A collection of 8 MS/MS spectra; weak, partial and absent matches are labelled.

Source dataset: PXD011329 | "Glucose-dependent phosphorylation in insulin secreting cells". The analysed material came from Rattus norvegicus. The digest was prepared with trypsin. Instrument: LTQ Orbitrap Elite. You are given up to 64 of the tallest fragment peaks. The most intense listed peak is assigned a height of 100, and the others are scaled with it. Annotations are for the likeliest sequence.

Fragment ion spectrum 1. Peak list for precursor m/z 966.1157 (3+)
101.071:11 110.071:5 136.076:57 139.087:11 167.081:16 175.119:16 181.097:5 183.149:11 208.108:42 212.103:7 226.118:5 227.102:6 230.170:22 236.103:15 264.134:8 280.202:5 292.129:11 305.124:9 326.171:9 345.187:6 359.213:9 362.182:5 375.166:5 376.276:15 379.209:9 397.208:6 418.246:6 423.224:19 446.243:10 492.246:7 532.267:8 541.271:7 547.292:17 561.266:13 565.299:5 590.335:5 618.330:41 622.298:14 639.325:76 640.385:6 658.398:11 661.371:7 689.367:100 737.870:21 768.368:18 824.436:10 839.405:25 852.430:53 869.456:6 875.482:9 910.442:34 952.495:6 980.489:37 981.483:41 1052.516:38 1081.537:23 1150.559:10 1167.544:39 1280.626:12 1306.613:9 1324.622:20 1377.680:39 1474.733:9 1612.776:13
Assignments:
ion	m/z
y1 +R	175.119
y3 +GF	379.209
y5 +PY	639.325
y6 +E	768.368
y7 +A	839.405
y8 +A	910.442
y9 +A	981.483
y10 +A	1052.516
y11 +D	1167.544
y12 +I	1280.626
y13 +P	1377.680
y14 +P	1474.733
y14++	737.870
b1 +[TMT6plex]-E	359.213
b2 +S	446.243
b3 +T	547.292
b4 +A	618.330
b5 +A	689.367
b6 +Y	852.430
b7 +Q	980.489
b8 +T	1081.537
y3-NH3	362.182
y5-NH3	622.298
b9-H2O	1150.559
b11-H3PO4	1324.622
a2	418.246
a4	590.335
a5	661.371
a6	824.436
a7	952.495
internal-EP	227.102
internal-YQ-CO	264.134
internal-YQ	292.129
internal-PID	326.171
internal-PIDA	397.208
internal-PPID	423.224
internal-PPIDAA	565.299
Q immonium	101.071
Y immonium	136.076
cleaved tag	230.170
Peptide: [TMT6plex]-ESTAAYQTSSS[Phospho]PPIDAAAAEPYGFR (likely, 70%); else [TMT6plex]-ESTAAYQTSS[Phospho]SPPIDAAAAEPYGFR (unlikely, 15%); else [TMT6plex]-ESTAAYQTS[Phospho]SSPPIDAAAAEPYGFR (unlikely, 15%)
Precursor neutral mass: 2895.325 Da

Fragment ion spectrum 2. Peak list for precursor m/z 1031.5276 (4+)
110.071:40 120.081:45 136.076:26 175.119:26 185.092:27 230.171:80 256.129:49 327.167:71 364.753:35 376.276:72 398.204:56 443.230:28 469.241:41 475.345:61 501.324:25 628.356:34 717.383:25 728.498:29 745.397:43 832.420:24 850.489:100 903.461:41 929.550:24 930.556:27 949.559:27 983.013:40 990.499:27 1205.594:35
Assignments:
ion	m/z
y1 +K[TMT6plex]	376.276
y2 +V	475.345
y5 +PYD	850.489
y6 +V	949.559
b3 +[TMT6plex]-SLA	501.324
b5 +ED	745.397
b6 +S	832.420
b7 +A	903.461
b8 +S	990.499
b10 +SQ	1205.594
H immonium	110.071
F immonium	120.081
Y immonium	136.076
cleaved tag	230.171
Peptide: [TMT6plex]-SLAEDSASSQLGFGVLELSQSQDVEEHTVPYDVK[TMT6plex] (probable, 90%)
Formula: C174[13C]8H286N42[15N]2O64
Matched intensity: 56%
Bonds covered: 10 of 33
Precursor neutral mass: 4122.081 Da

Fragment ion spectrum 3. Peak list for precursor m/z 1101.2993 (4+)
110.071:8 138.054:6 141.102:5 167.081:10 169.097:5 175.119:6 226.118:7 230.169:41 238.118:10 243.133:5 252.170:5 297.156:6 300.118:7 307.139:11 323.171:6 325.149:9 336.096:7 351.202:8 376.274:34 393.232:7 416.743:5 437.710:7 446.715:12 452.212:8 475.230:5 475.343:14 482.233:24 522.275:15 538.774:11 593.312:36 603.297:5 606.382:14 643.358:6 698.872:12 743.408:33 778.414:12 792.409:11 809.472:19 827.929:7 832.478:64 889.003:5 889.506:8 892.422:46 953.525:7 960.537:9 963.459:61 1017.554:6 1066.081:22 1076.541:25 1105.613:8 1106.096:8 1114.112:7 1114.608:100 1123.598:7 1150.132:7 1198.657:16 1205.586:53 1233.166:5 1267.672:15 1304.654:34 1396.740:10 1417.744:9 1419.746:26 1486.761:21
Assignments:
ion	m/z
y1 +K[TMT6plex]	376.274
y2 +V	475.343
y3 +M	606.382
y5 +PE	832.478
y5++	416.743
y6 +Q	960.537
y7 +Y	1123.598
y10 +PQA	1419.746
y11++ +K[TMT6plex]	889.003
y12++ +E	953.525
y13++ +Q	1017.554
y14++ +P	1066.081
y15++ +P	1114.608
y15+++	743.408
y16++ +A	1150.132
y17++ +P	1198.657
b1 +[TMT6plex]-Y	393.232
b2 +E	522.275
b3 +A	593.312
b6 +PSD	892.422
b7 +A	963.459
b8 +I	1076.541
b9 +E	1205.586
b10 +V	1304.654
b11 +I	1417.744
y15-NH3++	1106.096
y18-H3PO4++	1233.166
b12-H3PO4	1486.761
internal-AP-CO	141.102
internal-AP	169.097
internal-PQ	226.118
internal-IE	243.133
internal-PQA	297.156
internal-PSD	300.118
internal-PPQ	323.171
internal-S[Phospho]PA	336.096
internal-PPQE	452.212
internal-PPQEK[TMT6plex]	809.472
cleaved tag	230.169
y11++ isotope	889.506
Peptide: [TMT6plex]-YEAPSDAIEVIS[Phospho]PASS[Phospho]PAPPQEK[TMT6plex]PQAYQPEMVK[TMT6plex] (probable, 90%); else [TMT6plex]-YEAPSDAIEVIS[Phospho]PAS[Phospho]SPAPPQEK[TMT6plex]PQAYQPEMVK[TMT6plex] (unlikely, 5%)
Formula: C182[13C]12H306N41[15N]3O65P2S
Matched intensity: 78%
Bonds covered: 23 of 32
Precursor neutral mass: 4401.168 Da

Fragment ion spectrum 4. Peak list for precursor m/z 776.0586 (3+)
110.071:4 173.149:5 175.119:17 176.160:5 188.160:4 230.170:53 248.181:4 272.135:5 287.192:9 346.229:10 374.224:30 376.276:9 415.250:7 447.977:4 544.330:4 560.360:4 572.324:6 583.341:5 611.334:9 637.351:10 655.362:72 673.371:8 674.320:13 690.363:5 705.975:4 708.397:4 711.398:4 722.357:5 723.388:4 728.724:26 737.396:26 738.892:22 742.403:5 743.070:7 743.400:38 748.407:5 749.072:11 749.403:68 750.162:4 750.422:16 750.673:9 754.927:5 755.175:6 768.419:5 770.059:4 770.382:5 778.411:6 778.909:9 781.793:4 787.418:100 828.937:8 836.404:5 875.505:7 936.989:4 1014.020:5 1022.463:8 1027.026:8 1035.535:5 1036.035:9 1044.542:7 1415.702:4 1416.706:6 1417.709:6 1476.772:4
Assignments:
ion	m/z
y1 +R	175.119
y7	722.357
y8 +N	836.404
y10 +GE	1022.463
y11++ +K[TMT6plex]	690.363
y12 +P	1476.772
y12++	738.892
y13++ +P	787.418
b1 +[TMT6plex]-G	287.192
b2 +S	374.224
b4 +PT	572.324
y2-NH3	272.135
y13-H2O++	778.411
y13-NH3++	778.909
y14-H3PO4++	828.937
b5-H3PO4	655.362
a2	346.229
a4	544.330
precursor-H3PO4+++	743.400
precursor-H2O+++	770.059
precursor-NH3+++	770.382
cleaved tag	230.170
Peptide: [TMT6plex]-GSPTT[Phospho]PPK[TMT6plex]GENSGFAANR (confident, 99%)
Formula: C91[13C]8H159N26[15N]2O34P
Matched intensity: 54%
Bonds covered: 10 of 17
Precursor neutral mass: 2325.154 Da

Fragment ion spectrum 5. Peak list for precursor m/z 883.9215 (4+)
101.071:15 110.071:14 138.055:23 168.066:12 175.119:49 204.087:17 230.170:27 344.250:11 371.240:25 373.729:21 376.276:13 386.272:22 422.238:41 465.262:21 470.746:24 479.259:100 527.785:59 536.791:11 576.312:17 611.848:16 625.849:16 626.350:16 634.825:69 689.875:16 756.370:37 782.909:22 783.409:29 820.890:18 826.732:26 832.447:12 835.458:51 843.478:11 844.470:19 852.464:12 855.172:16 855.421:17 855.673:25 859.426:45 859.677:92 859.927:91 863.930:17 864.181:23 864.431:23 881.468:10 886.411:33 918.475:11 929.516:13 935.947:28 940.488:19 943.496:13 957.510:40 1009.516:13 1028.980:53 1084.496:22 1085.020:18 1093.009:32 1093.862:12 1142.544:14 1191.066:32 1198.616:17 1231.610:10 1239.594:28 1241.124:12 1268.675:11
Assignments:
ion	m/z
y1 +R	175.119
y3 +PV	371.240
y12++	634.825
y15++ +GAD	756.370
y16++ +E	820.890
y17++ +M	886.411
y18++ +V	935.947
y20++ +GE	1028.980
y21++ +Q	1093.009
y22++ +V	1142.544
y23++ +P	1191.066
y24++ +P	1239.594
y24+++	826.732
b1 +[TMT6plex]-R	386.272
y8-NH3	881.468
y10-NH3	1009.516
y21-NH3++	1084.496
b5-H3PO4++	422.238
b6-H3PO4	957.510
b6-H3PO4++	479.259
b7-H3PO4++	527.785
b8-H3PO4++	576.312
b9-H3PO4++	625.849
b10-H3PO4++	689.875
b12-H3PO4++	782.909
b13-H3PO4++	832.447
precursor-H3PO4++++	859.426
Q immonium	101.071
cleaved tag	230.170
b9-H3PO4++ isotope	626.350
b12-H3PO4++ isotope	783.409
precursor-H3PO4++++ isotope	859.677
precursor-H3PO4++++ 2nd isotope	859.927
Peptide: [TMT6plex]-RPQYS[Phospho]NPPVQGEVMEGADNQGAGEQGRPVR (probable, 90%)
Formula: C141[13C]4H232N46[15N]O52PS
Matched intensity: 68%
Bonds covered: 13 of 29
Precursor neutral mass: 3531.657 Da

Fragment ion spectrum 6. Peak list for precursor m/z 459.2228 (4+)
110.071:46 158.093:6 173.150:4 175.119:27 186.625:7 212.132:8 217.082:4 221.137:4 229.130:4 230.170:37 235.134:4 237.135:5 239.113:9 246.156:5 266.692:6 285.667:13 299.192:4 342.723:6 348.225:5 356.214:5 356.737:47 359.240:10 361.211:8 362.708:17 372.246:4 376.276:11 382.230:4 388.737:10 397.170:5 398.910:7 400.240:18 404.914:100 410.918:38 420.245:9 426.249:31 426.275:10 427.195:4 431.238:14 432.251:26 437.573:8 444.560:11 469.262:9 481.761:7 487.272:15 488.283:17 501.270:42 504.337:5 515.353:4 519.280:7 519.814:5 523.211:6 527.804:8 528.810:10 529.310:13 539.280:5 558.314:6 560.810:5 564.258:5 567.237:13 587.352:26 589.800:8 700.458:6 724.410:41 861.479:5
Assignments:
ion	m/z
y1 +R	175.119
y2 +A	246.156
y3 +L	359.240
y4 +E	488.283
y5 +V	587.352
y6 +H	724.410
y6++	362.708
y7 +H	861.479
y7++	431.238
y8++ +T	481.761
y9++ +D	539.280
y10++ +T	589.800
b1 +[TMT6plex]-S[Phospho]	397.170
y1-NH3	158.093
y2-NH3	229.130
y5-NH3++	285.667
b2-H3PO4	400.240
b3-H3PO4	487.272
b3-H2O	567.237
b4-H3PO4	558.314
H immonium	110.071
cleaved tag	230.170
Peptide: [TMT6plex]-S[Phospho]TSATDTHHVELAR (probable, 95%)
Formula: C70[13C]4H122N22[15N]O29P
Matched intensity: 40%
Bonds covered: 11 of 13
Precursor neutral mass: 1832.862 Da

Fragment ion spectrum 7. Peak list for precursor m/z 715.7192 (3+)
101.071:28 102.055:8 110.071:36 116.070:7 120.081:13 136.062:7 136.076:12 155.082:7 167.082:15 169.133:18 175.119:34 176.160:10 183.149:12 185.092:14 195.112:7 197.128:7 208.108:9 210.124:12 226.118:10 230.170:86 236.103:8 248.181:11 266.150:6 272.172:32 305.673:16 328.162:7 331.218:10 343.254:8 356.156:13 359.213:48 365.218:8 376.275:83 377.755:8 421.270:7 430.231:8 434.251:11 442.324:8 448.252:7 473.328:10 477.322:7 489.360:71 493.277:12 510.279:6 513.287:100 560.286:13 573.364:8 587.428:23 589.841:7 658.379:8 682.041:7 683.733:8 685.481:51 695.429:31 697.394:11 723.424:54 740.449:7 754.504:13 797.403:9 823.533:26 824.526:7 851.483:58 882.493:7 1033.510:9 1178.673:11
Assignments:
ion	m/z
y1 +K[TMT6plex]	376.275
y2 +L	489.360
y4 +PV	685.481
b1 +[TMT6plex]-E	359.213
b3 +PG	513.287
b5 +PI	723.424
b6 +Q	851.483
y5-H3PO4	754.504
y5-H3PO4++	377.755
y6-H3PO4++	421.270
a1	331.218
a5	695.429
internal-PG	155.082
internal-PS-H2O	167.082
internal-PV-CO	169.133
internal-PS	185.092
internal-PV	197.128
internal-QP	226.118
internal-PSGN	356.156
internal-PGPI	365.218
internal-PGPIQ	493.277
Q immonium	101.071
E immonium	102.055
cleaved tag	230.170
Peptide: [TMT6plex]-EPGPIQPSGNSS[Phospho]PVLK[TMT6plex] (confident, 98%)
Formula: C86[13C]8H156N21[15N]2O31P
Matched intensity: 62%
Bonds covered: 7 of 15
Precursor neutral mass: 2144.136 Da

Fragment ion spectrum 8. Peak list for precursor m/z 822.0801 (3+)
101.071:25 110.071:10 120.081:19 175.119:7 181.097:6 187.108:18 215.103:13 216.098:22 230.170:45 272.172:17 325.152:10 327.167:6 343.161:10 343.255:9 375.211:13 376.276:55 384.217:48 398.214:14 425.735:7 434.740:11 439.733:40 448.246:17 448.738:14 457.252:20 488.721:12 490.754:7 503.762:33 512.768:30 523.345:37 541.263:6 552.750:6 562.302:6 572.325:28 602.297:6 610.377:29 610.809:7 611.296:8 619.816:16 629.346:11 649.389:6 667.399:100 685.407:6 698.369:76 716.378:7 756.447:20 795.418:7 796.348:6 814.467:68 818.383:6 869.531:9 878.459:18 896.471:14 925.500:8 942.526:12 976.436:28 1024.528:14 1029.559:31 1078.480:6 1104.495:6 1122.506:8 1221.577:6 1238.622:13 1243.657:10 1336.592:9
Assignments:
ion	m/z
y1 +K[TMT6plex]	376.276
y2 +F	523.345
y3 +S	610.377
y4 +G	667.399
y5 +F	814.467
y6 +Q	942.526
y7 +S	1029.559
y9 +DV	1243.657
b1 +[TMT6plex]-L	343.255
b4 +GGD	572.325
b5 +G	629.346
b6 +S[Phospho]	796.348
b9 +PTQ	1122.506
b10 +V	1221.577
b11 +D	1336.592
y4-H2O	649.389
y6-NH3	925.500
b6-H3PO4	698.369
b7-H3PO4	795.418
b8-H3PO4	896.471
b8-H2O	976.436
b9-H3PO4	1024.528
b9-H2O	1104.495
b11-H3PO4	1238.622
internal-VS	187.108
internal-VD	215.103
internal-SQ	216.098
internal-PTQ	327.167
internal-QVD	343.161
internal-PTQVD	541.263
Q immonium	101.071
F immonium	120.081
cleaved tag	230.170
Peptide: [TMT6plex]-LGGDGS[Phospho]PTQVDVSQFGSFK[TMT6plex] (confident, 99%)
Formula: C100[13C]8H169N24[15N]2O37P
Matched intensity: 64%
Bonds covered: 14 of 18
Precursor neutral mass: 2463.218 Da